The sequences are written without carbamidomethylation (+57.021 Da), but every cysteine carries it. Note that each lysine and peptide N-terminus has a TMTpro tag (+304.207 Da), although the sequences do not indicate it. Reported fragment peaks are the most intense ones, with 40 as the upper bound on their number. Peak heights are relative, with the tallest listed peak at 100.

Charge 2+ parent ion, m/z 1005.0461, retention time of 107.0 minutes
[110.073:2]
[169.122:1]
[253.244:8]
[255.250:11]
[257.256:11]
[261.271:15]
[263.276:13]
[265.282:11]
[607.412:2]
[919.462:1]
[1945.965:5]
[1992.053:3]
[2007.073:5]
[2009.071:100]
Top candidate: ASNTAEVYFDGVK (60%); something unlisted (40%)
Ions assigned: y3 (607.412) | prec (2009.071)

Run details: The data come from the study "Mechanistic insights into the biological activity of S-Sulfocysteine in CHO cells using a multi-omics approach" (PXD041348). Sample species: Cricetulus griseus. The sample: run type: fraction series; strain: CHO-K1 GS; material: cells; extract: tryptic peptides, high pH reversed-phase fraction; fraction: fraction 3. Digest: trypsin. Spectra from timsTOF Pro.